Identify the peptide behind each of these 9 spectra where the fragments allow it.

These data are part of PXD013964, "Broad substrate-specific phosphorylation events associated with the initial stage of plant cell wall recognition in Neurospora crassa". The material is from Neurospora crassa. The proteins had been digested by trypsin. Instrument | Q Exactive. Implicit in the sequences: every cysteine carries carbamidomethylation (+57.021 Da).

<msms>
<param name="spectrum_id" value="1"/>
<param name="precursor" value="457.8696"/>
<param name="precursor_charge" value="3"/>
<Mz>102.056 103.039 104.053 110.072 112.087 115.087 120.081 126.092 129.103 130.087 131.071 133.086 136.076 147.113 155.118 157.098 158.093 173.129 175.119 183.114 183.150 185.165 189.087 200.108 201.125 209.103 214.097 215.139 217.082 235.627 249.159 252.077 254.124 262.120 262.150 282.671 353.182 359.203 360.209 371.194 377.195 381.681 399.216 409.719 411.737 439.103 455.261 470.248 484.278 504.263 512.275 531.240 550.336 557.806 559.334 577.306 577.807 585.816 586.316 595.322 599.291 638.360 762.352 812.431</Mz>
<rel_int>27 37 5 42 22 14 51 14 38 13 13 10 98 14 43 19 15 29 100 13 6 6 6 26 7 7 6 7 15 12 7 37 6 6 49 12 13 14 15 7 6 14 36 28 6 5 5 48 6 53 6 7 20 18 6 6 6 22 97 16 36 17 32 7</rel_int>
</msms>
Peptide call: S(+79.97)LSEIYEAHSR (likely, 75%) or SLS(+79.97)EIYEAHSR (long shot, 20%)
Organism: Neurospora crassa
Measured neutral mass: 1370.587 Da
Ion assignments (top candidate):
mz,ion
102.06,E immonium
110.07,H immonium
112.09,R-NH3 immonium
136.08,Y immonium
158.09,y1-NH3+
175.12,y1+
183.11,b2-H3PO4+
200.11,y3++
235.63,y4++
262.15,y2+
381.68,y6++
399.22,y3+
470.25,y4+
512.28,b5-H3PO4+
599.29,y5+
762.35,y6+

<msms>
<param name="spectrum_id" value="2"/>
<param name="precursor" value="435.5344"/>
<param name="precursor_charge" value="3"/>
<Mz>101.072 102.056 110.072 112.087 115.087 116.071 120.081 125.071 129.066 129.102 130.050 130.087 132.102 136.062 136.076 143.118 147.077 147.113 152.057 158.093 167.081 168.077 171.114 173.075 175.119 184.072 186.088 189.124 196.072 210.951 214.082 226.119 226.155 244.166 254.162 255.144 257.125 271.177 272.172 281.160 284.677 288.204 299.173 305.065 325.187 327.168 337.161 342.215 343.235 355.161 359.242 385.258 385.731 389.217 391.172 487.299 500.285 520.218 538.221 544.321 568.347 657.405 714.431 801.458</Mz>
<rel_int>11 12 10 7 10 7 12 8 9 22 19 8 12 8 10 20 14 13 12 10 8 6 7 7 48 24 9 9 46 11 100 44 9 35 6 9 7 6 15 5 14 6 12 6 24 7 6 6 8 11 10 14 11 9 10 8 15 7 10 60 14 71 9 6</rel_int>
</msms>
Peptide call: S(+79.97)HTTETPQVPK (toss-up, 60%) or SHTTET(+79.97)PQVPK (long shot, 20%)
Measured neutral mass: 1303.581 Da
Ion assignments (top candidate):
mz,ion
101.07,Q immonium
102.06,E immonium
110.07,H immonium
129.10,y1-H2O+
130.09,y1-NH3+
147.11,y1+
226.16,y2-H2O+
244.17,y2+
284.68,y5++
305.07,b2+
343.24,y3+
538.22,b5-H3PO4+
568.35,y5+

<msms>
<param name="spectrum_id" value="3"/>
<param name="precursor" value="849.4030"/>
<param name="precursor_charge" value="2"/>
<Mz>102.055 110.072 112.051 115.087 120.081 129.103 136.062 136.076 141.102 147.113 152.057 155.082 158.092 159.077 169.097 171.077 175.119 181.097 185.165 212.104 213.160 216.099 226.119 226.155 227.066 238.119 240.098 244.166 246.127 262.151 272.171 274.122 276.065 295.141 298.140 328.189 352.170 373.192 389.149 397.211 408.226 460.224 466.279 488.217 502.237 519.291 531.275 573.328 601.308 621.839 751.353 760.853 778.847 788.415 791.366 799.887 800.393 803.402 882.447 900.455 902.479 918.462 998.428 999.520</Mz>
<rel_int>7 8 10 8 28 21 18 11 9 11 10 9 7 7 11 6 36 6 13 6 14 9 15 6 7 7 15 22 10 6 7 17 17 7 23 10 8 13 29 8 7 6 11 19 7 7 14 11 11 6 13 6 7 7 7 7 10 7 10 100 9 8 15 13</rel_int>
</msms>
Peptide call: VLDCLVPS(+79.97)QSAATTR (toss-up, 50%) or VLDCLVPSQS(+79.97)AATTR (toss-up, 50%)
Organism: Neurospora crassa
Measured neutral mass: 1696.791 Da
Ion assignments (top candidate):
mz,ion
158.09,y1-NH3+
175.12,y1+
185.17,a2+
213.16,b2+
328.19,b3+
373.19,internal CLV
389.15,internal LDC
460.22,a4+
488.22,b4+
502.24,internal LDCL
519.29,y5+
601.31,b5+
791.37,y14-NH3++
803.40,y8-H3PO4+
900.46,y9-H3PO4+
998.43,y9+
999.52,y10-H3PO4+

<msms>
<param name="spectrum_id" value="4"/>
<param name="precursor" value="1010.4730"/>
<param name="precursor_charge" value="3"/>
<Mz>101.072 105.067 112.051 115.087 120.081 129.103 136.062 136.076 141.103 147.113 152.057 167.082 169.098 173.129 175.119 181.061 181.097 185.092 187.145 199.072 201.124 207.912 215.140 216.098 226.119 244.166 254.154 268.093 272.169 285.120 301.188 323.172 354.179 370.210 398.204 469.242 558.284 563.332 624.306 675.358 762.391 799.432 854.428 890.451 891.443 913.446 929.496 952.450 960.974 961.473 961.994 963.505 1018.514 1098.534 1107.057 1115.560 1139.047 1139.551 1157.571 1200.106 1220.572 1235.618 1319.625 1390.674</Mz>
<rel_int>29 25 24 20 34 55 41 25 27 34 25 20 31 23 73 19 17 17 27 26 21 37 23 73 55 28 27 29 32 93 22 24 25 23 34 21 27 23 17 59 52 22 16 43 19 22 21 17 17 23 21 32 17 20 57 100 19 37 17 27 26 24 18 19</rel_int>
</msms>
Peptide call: SQS(+79.97)LASVPRPQM(+15.99)YQGSTPQQSPANAFR (likely, 70%) or SQSLAS(+79.97)VPRPQM(+15.99)YQGSTPQQSPANAFR (long shot, 20%)
Organism: Neurospora crassa
Measured neutral mass: 3028.397 Da
Ion assignments (top candidate):
mz,ion
101.07,Q immonium
120.08,F immonium
136.08,Y immonium
175.12,y1+
199.07,b2-NH3+
216.10,b2+
285.12,b3-H3PO4+
354.18,internal PQQ
398.20,b4-H3PO4+
469.24,b5-H3PO4+
558.28,y10++
675.36,y6+
762.39,y7+
890.45,y8+
1018.51,y9+
1098.53,y10-NH3+
1115.56,y10+
1139.05,y20++
1139.55,y20++ iso1

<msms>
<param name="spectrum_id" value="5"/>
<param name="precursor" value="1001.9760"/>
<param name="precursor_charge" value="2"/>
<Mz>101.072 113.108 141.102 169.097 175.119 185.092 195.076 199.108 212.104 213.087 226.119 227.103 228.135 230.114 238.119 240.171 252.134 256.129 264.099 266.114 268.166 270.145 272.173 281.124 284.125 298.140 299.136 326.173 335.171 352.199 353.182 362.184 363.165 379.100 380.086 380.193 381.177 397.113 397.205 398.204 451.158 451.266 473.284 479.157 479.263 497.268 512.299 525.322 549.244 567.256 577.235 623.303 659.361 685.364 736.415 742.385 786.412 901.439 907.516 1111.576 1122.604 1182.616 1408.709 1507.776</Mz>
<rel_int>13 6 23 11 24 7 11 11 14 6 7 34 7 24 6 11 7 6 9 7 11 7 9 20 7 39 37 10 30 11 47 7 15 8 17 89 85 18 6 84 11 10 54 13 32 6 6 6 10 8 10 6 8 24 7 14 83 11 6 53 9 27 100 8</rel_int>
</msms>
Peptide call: QTS(+79.97)VVPEAPLDTPDNALR (near certain, 99%)
Mass error: -1.7 ppm
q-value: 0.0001
Organism: Neurospora crassa
Measured neutral mass: 2001.937 Da
Ion assignments:
mz,ion
101.07,a1+
141.10,internal AP-CO
169.10,internal AP
175.12,y1+
199.11,internal TP
212.10,b2-H2O+
213.09,b2-NH3+
227.10,internal PE
230.11,b2+
298.14,internal PEA
299.14,b3-H3PO4+
326.17,internal VPE
379.10,b3-H2O+
380.09,b3-NH3+
397.11,b3+
398.20,b4-H3PO4+
473.28,y4+
479.16,b4-NH3+
497.27,b5-H3PO4+
577.24,b5-H2O+
623.30,internal PEAPLD
685.36,y6+
786.41,y7+
901.44,y8+
1111.58,y10+
1182.62,y11+
1408.71,y13+
1507.78,y14+

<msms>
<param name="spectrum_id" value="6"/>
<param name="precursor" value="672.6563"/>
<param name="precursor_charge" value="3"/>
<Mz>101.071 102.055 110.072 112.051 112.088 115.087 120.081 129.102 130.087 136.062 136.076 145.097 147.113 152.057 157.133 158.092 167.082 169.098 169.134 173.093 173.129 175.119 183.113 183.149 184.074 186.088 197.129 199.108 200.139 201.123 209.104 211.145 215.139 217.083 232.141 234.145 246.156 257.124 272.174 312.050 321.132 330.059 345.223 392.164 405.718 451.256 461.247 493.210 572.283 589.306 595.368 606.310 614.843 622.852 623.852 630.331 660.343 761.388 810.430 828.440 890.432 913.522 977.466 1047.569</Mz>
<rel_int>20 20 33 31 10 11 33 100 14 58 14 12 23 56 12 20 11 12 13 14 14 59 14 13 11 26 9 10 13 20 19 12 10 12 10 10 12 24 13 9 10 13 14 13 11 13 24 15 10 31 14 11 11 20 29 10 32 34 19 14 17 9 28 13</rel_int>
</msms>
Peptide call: S(+79.97)SFGRLPTISETAQNTAR (toss-up, 50%) or SS(+79.97)FGRLPTISETAQNTAR (toss-up, 40%)
Organism: Neurospora crassa
Measured neutral mass: 2014.947 Da
Ion assignments (top candidate):
mz,ion
101.07,Q immonium
102.06,E immonium
112.09,R-NH3 immonium
120.08,F immonium
158.09,y1-NH3+
175.12,y1+
246.16,y2+
461.25,y4+
572.28,y5-NH3+
589.31,y5+
630.33,b6-H3PO4+
660.34,y6+
761.39,y7+
828.44,b8-H3PO4+
890.43,y8+
977.47,y9+

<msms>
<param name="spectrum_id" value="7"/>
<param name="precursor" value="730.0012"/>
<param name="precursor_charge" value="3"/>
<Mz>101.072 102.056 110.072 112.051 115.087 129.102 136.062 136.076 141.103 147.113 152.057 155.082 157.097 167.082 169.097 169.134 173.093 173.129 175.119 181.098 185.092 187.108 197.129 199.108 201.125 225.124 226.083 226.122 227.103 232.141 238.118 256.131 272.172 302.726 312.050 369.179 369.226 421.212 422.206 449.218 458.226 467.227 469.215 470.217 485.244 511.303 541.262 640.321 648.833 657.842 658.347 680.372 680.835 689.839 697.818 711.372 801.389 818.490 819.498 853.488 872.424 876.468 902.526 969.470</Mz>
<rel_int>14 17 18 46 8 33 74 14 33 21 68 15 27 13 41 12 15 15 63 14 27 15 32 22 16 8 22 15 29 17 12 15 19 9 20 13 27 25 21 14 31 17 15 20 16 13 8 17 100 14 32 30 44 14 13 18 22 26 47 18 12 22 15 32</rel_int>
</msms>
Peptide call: ENLTPEKT(+79.97)PEPASQQPEGR (toss-up, 50%) or ENLT(+79.97)PEKTPEPASQQPEGR (toss-up, 40%)
Organism: Neurospora crassa
Measured neutral mass: 2186.982 Da
Ion assignments (top candidate):
mz,ion
101.07,Q immonium
102.06,a1+
175.12,y1+
181.10,y3++
226.08,b2-H2O+
232.14,y2+
458.23,b4+
485.24,y9++
801.39,y7+
872.42,y8+
969.47,y9+

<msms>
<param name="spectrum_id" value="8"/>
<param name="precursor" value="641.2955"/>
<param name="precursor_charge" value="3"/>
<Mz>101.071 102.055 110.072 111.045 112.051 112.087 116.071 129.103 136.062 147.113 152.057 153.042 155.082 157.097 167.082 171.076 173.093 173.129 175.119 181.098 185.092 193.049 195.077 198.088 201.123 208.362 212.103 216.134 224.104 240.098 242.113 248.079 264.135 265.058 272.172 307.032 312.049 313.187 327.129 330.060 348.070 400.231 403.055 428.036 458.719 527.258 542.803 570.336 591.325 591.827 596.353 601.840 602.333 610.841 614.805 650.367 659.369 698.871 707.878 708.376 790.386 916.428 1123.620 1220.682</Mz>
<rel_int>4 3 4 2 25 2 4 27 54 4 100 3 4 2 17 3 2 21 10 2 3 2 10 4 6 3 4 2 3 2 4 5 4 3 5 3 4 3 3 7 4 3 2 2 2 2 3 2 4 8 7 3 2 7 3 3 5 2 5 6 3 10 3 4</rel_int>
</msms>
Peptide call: TVTT(+79.97)PNPSKPSYQHER (long shot, 35%) or TVT(+79.97)TPNPSKPSYQHER (long shot, 20%)
Measured neutral mass: 1920.865 Da
Ion assignments (top candidate):
mz,ion
101.07,Q immonium
102.06,E immonium
110.07,H immonium
112.09,R-NH3 immonium
173.13,a2+
175.12,y1+
201.12,b2+
458.72,y7++
614.81,y10++
916.43,y7+

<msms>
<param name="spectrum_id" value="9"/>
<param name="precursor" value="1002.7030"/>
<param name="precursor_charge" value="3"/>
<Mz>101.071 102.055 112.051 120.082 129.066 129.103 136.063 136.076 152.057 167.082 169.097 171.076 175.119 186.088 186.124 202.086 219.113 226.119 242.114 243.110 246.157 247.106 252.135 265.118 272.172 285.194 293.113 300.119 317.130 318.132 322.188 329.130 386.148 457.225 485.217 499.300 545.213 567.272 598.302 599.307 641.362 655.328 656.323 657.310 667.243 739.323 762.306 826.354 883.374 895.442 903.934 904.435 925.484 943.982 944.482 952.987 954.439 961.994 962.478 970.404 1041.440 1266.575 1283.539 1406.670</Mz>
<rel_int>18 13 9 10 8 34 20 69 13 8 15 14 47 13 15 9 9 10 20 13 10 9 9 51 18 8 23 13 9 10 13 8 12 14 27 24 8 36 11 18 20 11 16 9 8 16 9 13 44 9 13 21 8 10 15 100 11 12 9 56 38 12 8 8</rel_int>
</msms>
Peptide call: YEPYRDDDS(+79.97)EEEDGGQASGSGDNMFR (likely, 80%) or YEPY(+79.97)RDDDSEEEDGGQASGSGDNMFR (long shot, 10%)
Organism: Neurospora crassa
Measured neutral mass: 3005.087 Da
Ion assignments (top candidate):
mz,ion
101.07,Q immonium
102.06,E immonium
120.08,F immonium
136.08,Y immonium
175.12,y1+
243.11,internal GGQ
265.12,a2+
293.11,b2+
322.19,y2+
567.27,y4+
739.32,y6+
762.31,internal PYRDDD
826.35,y7+
883.37,y8+
970.40,y9+
1041.44,y10+
1283.54,y13+